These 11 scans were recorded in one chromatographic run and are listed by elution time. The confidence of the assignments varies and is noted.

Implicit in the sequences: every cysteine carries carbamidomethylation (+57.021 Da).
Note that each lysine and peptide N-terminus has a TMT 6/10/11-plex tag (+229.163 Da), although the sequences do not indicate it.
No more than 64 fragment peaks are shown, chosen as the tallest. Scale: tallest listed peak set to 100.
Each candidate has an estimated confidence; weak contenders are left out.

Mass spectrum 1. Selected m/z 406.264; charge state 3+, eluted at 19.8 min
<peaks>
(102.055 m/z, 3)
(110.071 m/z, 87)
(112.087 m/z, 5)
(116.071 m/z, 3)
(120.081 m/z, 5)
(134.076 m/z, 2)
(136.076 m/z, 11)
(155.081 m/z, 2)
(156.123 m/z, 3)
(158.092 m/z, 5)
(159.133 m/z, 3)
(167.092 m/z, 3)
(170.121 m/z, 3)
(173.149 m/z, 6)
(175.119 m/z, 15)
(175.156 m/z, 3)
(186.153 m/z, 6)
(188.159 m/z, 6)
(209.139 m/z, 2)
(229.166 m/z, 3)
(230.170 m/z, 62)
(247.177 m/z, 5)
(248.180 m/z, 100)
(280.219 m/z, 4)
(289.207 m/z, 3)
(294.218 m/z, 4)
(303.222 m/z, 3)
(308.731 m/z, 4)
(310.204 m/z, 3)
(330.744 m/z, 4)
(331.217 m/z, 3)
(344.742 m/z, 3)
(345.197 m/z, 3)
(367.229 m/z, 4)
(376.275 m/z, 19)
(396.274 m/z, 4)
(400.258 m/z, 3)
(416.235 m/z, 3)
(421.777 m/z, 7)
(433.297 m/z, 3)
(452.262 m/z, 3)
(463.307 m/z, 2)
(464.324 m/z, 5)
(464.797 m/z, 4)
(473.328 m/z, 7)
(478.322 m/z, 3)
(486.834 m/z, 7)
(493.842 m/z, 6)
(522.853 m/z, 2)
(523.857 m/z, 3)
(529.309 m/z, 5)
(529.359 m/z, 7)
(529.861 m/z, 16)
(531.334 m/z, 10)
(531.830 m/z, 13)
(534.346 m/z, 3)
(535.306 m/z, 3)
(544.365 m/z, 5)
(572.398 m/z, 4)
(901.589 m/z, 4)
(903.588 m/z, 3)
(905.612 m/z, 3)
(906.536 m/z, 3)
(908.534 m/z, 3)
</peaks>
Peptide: TKPGISR
Estimated probability: 0.35
Next best: TKPGLSR 0.35
Marked peaks under the best match: 175.12 = y1; 529.31 = y5; 331.22 = b1; 344.74 = b2^2+; 421.78 = b4^2+; 478.32 = b5^2+; 158.09 = y1-NH3; 303.22 = a1; 400.26 = p-H2O^3+; 112.09 = imm R-NH3; 230.17 = tag ion

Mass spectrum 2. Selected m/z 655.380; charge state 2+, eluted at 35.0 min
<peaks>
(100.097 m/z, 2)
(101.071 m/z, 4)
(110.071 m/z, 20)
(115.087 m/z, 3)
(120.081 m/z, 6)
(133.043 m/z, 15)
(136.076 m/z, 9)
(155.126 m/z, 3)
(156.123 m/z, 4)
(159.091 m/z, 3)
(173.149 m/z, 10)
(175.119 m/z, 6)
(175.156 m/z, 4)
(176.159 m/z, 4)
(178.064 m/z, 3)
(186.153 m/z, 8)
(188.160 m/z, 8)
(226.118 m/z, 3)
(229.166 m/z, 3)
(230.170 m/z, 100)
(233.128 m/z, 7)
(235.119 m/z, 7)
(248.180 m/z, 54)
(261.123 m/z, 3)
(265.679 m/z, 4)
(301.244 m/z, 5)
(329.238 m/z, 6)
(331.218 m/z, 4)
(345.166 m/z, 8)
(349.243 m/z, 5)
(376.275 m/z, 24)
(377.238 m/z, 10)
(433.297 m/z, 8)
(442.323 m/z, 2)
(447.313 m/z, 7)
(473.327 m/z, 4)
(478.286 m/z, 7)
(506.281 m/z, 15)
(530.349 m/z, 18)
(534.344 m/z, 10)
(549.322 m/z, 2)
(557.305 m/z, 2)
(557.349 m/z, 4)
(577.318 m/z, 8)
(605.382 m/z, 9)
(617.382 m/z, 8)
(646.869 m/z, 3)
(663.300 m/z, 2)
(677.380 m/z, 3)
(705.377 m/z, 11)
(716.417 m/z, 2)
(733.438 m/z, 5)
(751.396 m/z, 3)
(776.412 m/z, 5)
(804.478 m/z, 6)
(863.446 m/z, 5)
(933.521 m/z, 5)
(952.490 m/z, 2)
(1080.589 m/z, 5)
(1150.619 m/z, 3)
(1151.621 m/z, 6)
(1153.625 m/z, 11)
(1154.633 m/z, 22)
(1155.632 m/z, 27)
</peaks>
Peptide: FEAQASAK
Estimated probability: 0.99
Formula: C53[13C]8H98N12[15N]2O17
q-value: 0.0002
Marked peaks: 376.28 = y1; 447.31 = y2; 534.34 = y3; 605.38 = y4; 733.44 = y5; 804.48 = y6; 933.52 = y7; 377.24 = b1; 506.28 = b2; 577.32 = b3; 705.38 = b4; 776.41 = b5; 863.45 = b6; 716.42 = y5-NH3; 349.24 = a1; 478.29 = a2; 549.32 = a3; 677.38 = a4; 646.87 = p-NH3^2+; 101.07 = imm Q; 120.08 = imm F; 230.17 = tag ion

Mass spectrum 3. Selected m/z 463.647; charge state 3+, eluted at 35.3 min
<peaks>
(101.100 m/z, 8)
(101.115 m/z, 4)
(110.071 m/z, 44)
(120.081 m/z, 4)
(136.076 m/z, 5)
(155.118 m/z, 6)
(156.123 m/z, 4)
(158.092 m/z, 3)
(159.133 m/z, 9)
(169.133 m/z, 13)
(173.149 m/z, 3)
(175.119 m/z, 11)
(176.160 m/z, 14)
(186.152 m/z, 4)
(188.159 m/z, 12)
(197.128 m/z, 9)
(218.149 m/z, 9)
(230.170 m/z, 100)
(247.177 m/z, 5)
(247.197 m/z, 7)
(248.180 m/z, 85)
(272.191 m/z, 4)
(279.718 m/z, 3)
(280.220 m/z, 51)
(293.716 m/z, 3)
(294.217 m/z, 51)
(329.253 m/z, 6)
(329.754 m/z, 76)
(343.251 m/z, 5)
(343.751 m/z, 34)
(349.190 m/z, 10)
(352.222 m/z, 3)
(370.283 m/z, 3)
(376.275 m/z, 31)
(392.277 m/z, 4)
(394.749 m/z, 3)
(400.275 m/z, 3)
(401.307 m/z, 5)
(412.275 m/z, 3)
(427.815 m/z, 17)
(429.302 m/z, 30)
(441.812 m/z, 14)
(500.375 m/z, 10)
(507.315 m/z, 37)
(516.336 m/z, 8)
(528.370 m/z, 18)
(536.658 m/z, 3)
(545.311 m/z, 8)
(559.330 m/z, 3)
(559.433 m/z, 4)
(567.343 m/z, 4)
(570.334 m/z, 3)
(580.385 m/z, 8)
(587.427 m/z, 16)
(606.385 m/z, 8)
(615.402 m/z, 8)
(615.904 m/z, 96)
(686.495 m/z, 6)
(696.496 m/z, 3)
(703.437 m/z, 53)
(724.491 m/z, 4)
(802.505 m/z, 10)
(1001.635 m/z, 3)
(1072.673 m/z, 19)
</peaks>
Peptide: unidentified

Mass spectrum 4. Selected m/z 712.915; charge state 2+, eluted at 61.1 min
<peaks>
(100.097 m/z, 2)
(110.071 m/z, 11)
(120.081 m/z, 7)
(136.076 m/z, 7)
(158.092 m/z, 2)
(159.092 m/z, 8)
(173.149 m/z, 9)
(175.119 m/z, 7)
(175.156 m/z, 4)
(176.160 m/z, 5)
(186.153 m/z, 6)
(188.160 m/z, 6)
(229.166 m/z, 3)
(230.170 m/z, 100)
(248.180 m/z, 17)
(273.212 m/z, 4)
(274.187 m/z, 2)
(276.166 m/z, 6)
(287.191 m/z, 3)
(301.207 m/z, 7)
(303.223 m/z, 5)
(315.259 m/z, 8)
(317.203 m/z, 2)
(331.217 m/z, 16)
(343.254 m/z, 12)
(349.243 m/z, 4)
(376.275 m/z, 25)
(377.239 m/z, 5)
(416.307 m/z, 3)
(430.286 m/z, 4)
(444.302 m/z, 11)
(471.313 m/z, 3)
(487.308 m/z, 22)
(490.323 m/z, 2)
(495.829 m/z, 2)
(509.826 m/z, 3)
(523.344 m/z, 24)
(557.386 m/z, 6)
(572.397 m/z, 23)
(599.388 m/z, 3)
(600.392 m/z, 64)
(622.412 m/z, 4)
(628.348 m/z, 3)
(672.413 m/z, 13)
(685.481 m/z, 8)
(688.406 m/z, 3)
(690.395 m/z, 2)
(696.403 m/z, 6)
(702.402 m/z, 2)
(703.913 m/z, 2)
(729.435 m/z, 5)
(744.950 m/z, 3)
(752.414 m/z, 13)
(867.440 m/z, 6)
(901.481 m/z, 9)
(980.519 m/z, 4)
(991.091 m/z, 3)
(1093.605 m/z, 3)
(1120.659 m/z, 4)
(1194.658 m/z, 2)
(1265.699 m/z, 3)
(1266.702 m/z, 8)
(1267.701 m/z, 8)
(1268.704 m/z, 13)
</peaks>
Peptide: TLLDGGDFK selected as M+1
Estimated probability: 0.90
Formula: C59[13C]8H108N12[15N]2O19
Marked peaks: 376.28 = y1; 523.34 = y2; 752.41 = y5; 867.44 = y6; 980.52 = y7; 1093.61 = y8; 331.22 = b1; 444.30 = b2; 557.39 = b3; 672.41 = b4; 729.44 = b5; 901.48 = b7; 303.22 = a1; 416.31 = a2; 120.08 = imm F; 230.17 = tag ion

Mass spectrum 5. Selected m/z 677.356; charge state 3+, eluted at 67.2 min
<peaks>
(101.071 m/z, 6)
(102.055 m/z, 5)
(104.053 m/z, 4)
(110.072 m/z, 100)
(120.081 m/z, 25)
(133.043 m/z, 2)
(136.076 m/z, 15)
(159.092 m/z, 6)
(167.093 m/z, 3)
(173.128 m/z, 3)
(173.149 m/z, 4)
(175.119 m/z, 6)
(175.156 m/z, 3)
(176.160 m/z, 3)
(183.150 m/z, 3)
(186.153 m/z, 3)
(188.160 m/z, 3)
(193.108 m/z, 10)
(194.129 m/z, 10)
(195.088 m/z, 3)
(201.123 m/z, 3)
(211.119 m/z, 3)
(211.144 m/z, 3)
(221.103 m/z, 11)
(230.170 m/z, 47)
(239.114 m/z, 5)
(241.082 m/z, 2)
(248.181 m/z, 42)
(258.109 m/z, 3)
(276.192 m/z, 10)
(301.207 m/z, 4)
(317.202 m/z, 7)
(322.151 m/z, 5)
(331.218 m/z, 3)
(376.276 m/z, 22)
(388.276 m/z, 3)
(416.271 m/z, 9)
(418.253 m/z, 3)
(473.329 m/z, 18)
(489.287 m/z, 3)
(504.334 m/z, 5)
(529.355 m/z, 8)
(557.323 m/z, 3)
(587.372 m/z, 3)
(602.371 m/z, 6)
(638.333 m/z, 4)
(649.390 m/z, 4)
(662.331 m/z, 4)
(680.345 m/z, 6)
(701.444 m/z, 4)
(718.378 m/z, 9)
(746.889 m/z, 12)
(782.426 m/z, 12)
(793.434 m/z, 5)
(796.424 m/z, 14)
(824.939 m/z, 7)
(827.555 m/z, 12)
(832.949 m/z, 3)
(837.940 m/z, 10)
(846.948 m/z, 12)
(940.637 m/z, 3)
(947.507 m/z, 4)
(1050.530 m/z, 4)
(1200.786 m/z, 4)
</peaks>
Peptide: EAYSLQEVMYNPK
Estimated probability: 0.60
Marked peaks: 376.28 = y1; 473.33 = y2; 587.37 = y3; 680.35 = b4; 793.43 = b5; 1050.53 = b7; 662.33 = b4-H2O; 331.22 = a1; 101.07 = imm Q; 102.06 = imm E; 104.05 = imm M; 136.08 = imm Y; 230.17 = tag ion

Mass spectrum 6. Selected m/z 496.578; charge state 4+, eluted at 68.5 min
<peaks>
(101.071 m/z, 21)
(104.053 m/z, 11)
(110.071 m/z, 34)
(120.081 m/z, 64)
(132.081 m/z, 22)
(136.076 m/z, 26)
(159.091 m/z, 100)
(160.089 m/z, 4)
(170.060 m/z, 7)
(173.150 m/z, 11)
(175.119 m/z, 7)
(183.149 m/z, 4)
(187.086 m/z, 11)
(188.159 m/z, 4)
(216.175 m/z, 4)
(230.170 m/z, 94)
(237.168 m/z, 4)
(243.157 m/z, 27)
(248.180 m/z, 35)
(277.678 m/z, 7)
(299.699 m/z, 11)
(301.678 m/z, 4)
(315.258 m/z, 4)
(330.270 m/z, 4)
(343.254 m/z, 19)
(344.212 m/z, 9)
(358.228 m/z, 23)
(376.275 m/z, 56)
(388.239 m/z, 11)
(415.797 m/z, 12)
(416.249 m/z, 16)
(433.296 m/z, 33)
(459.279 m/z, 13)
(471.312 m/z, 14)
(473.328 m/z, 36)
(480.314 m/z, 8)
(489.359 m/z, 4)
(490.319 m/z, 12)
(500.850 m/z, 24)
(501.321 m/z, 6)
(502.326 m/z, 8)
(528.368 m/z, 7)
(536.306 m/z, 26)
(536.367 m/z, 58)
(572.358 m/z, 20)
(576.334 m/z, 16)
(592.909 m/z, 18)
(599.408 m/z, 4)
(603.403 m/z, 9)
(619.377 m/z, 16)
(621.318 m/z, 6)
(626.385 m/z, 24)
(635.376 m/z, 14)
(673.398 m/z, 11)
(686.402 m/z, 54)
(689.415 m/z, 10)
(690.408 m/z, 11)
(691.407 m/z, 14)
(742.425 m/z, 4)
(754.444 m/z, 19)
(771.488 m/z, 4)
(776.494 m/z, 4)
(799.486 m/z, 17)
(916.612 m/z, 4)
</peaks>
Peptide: QITNILAGIKPK
Estimated probability: 0.99
Formula: C83[13C]12H166N19[15N]3O22
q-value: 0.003
Marked peaks: 376.28 = y1; 473.33 = y2; 237.17 = y2^2+; 415.80 = y3^2+; 500.85 = y5^2+; 536.37 = y6^2+; 592.91 = y7^2+; 358.23 = b1; 471.31 = b2; 572.36 = b3; 686.40 = b4; 799.49 = b5; 771.49 = a5; 528.37 = internal GIK; 599.41 = internal AGIK; 101.07 = imm Q; 230.17 = tag ion

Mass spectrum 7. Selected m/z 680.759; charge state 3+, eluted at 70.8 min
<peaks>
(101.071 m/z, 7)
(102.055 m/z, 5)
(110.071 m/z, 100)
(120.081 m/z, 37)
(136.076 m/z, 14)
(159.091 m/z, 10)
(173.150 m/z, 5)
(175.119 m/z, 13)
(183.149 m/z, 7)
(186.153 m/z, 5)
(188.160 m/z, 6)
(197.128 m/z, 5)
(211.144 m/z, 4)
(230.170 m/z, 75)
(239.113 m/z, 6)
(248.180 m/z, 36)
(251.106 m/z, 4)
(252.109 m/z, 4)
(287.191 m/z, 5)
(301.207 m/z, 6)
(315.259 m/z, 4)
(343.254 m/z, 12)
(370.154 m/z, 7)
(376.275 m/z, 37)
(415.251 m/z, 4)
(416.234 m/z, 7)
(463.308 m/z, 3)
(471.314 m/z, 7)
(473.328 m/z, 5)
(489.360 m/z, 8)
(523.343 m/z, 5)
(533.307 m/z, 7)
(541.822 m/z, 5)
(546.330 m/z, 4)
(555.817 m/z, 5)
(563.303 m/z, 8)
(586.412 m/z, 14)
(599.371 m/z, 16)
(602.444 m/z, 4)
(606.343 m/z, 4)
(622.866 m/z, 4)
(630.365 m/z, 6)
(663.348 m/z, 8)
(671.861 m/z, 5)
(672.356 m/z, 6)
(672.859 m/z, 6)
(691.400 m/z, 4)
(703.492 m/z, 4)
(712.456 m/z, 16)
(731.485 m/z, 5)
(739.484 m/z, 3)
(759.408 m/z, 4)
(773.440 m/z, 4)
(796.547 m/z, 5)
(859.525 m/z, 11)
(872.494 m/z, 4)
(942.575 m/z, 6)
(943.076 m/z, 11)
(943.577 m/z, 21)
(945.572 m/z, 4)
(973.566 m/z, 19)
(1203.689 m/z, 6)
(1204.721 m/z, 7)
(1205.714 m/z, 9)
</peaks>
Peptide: GEFPITTLRPIPIK
Estimated probability: 0.90
Formula: C91[13C]8H164N20[15N]2O23
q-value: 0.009
Marked peaks: 376.28 = y1; 489.36 = y2; 586.41 = y3; 796.55 = y5; 739.48 = y11^2+; 287.19 = b1; 416.23 = b2; 563.30 = b3; 773.44 = b5; 622.87 = b9^2+; 102.06 = imm E; 120.08 = imm F; 230.17 = tag ion
Likely interfering peptide: ATLDELLK (2+, m/z 680.93): 602.44 = y3; 630.37 = b4; 731.49 = y4; 759.41 = b5; 872.49 = b6

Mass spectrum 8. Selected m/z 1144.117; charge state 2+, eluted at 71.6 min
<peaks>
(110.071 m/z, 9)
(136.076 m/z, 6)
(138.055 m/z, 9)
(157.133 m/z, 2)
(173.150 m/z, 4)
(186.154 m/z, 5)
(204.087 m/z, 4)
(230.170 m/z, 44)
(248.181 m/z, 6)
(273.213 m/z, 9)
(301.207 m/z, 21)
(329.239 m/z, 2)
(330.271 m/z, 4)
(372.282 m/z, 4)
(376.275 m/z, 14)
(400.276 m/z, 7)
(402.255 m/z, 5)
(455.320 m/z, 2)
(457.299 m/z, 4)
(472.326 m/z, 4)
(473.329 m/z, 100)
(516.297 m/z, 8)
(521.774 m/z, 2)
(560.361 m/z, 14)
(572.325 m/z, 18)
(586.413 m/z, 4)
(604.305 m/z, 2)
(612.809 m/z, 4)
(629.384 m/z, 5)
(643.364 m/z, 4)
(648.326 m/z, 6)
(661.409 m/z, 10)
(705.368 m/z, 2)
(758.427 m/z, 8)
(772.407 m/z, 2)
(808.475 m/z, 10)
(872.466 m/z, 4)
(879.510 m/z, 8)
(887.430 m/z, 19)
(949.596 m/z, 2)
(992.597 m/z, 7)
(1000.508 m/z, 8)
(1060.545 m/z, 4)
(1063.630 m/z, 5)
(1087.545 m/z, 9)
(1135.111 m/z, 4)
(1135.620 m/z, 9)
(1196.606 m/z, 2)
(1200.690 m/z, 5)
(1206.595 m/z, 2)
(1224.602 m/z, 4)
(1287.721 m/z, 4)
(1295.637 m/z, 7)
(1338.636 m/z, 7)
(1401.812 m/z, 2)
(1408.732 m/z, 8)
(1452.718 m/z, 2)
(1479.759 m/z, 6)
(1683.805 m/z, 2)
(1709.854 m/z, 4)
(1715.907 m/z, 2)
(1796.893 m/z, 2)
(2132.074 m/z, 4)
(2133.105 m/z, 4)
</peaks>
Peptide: AVGDAEDLSHALAFTSPK
Estimated probability: 0.99
Formula: C96[13C]8H165N23[15N]2O32
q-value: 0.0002
Marked peaks: 376.28 = y1; 473.33 = y2; 560.36 = y3; 661.41 = y4; 808.48 = y5; 879.51 = y6; 992.60 = y7; 1063.63 = y8; 1200.69 = y9; 1287.72 = y10; 758.43 = y12^2+; 1715.91 = y14; 301.21 = b1; 400.28 = b2; 457.30 = b3; 572.33 = b4; 643.36 = b5; 772.41 = b6; 887.43 = b7; 1000.51 = b8; 1087.55 = b9; 1224.60 = b10; 612.81 = b10^2+; 1295.64 = b11; 648.33 = b11^2+; 1408.73 = b12; 1479.76 = b13; 455.32 = y2-H2O; 1206.60 = b10-H2O; 1709.85 = b15-H2O; 1796.89 = b16-H2O; 273.21 = a1; 372.28 = a2; 1196.61 = a10; 1135.11 = p-H2O^2+; 1135.62 = p-NH3^2+; 110.07 = imm H; 230.17 = tag ion

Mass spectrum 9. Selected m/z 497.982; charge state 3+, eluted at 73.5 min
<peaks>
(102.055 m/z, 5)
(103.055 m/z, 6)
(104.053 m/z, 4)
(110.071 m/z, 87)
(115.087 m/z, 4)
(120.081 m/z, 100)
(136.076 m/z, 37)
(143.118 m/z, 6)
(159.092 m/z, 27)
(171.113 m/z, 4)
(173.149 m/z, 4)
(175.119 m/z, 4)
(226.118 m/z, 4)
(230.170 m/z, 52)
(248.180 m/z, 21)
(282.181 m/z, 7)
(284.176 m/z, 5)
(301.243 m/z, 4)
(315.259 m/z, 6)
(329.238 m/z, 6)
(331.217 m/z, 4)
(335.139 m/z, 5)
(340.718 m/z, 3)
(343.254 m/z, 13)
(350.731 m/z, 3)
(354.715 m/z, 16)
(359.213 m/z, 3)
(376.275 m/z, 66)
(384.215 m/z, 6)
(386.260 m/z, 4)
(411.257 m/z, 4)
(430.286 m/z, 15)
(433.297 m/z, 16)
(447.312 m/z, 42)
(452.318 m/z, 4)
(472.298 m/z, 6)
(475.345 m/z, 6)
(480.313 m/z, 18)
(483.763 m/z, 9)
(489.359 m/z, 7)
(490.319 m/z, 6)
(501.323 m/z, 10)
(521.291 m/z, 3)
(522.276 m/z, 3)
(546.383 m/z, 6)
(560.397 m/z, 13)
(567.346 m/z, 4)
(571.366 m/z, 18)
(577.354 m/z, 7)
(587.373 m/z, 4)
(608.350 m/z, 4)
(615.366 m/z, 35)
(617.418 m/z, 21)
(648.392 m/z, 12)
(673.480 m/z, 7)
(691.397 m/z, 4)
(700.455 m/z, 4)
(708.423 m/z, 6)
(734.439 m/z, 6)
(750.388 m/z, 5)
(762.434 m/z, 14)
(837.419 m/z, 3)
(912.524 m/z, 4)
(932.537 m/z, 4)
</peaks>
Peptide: TVANFIGLAK
Estimated probability: 0.99
Formula: C64[13C]8H120N14[15N]2O17
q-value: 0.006
Marked peaks: 376.28 = y1; 447.31 = y2; 560.40 = y3; 617.42 = y4; 331.22 = b1; 430.29 = b2; 501.32 = b3; 615.37 = b4; 762.43 = b5; 932.54 = b7; 587.37 = a4; 734.44 = a5; 120.08 = imm F; 230.17 = tag ion

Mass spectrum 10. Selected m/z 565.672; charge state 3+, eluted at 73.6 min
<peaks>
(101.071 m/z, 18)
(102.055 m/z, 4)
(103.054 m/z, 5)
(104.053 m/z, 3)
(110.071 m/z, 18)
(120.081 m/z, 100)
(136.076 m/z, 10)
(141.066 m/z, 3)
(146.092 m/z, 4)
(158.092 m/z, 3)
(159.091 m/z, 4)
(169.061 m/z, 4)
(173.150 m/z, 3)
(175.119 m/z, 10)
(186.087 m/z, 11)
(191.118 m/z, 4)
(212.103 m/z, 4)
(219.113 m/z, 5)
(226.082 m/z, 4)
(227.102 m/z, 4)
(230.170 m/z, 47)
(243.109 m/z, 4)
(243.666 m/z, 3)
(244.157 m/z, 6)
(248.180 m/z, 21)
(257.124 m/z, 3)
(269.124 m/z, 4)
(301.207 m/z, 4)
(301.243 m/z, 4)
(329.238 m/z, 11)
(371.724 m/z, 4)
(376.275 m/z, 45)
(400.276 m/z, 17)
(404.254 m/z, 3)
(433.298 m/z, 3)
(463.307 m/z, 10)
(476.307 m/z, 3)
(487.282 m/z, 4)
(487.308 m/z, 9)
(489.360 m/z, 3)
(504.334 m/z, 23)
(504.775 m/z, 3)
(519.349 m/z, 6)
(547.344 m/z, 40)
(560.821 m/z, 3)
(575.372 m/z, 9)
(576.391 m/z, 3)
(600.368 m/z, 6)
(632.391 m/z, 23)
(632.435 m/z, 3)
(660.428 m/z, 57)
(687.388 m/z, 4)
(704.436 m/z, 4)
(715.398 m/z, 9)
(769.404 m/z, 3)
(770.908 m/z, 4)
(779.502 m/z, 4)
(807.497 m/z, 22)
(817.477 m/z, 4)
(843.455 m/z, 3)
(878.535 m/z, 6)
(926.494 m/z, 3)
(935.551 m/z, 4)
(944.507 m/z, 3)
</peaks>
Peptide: VAFLFAGQGAQK
Estimated probability: 0.99
Formula: C74[13C]8H129N17[15N]2O19
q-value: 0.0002
Marked peaks: 376.28 = y1; 504.33 = y2; 575.37 = y3; 632.39 = y4; 817.48 = y6; 329.24 = b1; 400.28 = b2; 547.34 = b3; 660.43 = b4; 807.50 = b5; 878.54 = b6; 935.55 = b7; 487.31 = y2-NH3; 244.16 = y2-NH3^2+; 301.24 = a1; 519.35 = a3; 632.44 = a4; 779.50 = a5; 158.09 = internal GQ-CO; 186.09 = internal GQ; 191.12 = internal AF-CO; 219.11 = internal AF; 243.11 = internal GQG; 257.12 = internal AGQ; 101.07 = imm Q; 120.08 = imm F; 230.17 = tag ion

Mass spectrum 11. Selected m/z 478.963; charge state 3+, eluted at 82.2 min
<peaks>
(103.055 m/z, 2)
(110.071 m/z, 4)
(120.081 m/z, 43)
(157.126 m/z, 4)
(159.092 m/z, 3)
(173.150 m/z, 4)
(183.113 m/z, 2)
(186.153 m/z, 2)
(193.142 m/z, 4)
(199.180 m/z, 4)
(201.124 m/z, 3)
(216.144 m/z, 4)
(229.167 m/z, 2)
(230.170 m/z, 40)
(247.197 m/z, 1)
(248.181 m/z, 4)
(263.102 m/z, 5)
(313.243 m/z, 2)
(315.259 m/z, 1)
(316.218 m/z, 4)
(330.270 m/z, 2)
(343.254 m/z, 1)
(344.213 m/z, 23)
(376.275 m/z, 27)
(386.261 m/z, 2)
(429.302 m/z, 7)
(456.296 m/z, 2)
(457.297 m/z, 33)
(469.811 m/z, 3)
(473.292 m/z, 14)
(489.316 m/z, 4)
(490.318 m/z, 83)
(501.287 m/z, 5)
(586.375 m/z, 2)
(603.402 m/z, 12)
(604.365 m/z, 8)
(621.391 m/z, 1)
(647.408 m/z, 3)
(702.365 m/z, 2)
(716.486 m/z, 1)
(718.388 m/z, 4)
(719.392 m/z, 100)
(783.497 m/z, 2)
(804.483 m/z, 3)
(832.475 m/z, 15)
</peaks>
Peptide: NLFDLINK
Estimated probability: 0.98
Formula: C61[13C]8H113N13[15N]2O17
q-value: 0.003
Marked peaks: 376.28 = y1; 490.32 = y2; 603.40 = y3; 716.49 = y4; 344.21 = b1; 457.30 = b2; 604.37 = b3; 719.39 = b4; 832.48 = b5; 586.38 = y3-NH3; 702.37 = b4-NH3; 316.22 = a1; 429.30 = a2; 804.48 = a5; 263.10 = internal FD; 120.08 = imm F; 230.17 = tag ion

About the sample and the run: Proteolytic enzyme: trypsin. MS instrument: Q Exactive | fragmentation: HCD.